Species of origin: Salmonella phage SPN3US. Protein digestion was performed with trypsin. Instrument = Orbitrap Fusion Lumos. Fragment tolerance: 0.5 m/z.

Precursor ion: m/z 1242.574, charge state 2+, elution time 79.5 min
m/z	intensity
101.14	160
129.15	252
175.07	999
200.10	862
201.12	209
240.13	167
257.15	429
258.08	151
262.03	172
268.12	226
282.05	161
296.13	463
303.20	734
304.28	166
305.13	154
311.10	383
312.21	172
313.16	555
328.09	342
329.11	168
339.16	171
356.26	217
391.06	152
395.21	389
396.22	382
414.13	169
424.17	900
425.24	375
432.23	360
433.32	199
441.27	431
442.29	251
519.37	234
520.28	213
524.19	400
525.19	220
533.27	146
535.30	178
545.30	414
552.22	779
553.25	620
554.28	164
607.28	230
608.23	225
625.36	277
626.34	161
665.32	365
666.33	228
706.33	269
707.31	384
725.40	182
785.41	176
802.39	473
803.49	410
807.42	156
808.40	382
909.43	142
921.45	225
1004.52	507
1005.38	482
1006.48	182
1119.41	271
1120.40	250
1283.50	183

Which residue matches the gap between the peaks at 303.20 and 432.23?
The gap comes to 129.03. The residue that fits is glutamate (E), residue mass 129.04.

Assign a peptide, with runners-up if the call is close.
(pyro)-QLAQQLNM(ox)EFYDSDQEIEKR
Reliability: very high
Runners-up: none found

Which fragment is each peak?
175.07 -> y1, 268.12 -> a3, 296.13 -> b3, 303.20 -> y2, 414.13 -> y3-H2O, 424.17 -> b4, 432.23 -> y3, 535.30 -> b5-NH3, 545.30 -> y4, 552.22 -> b5, 665.32 -> b6, 706.33 -> y11-H2O^2, 785.41 -> y6-NH3, 802.39 -> y6, 909.43 -> b8-NH3, 1004.52 -> y8, 1119.41 -> y9

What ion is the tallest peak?
The ion observed at m/z 175.07 is y1. It represents the last residue (R), charge 1+.

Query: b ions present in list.
b3, b4, b5 and b6.

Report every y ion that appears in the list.
y1, y2, y3, y4, y6, y8 and y9.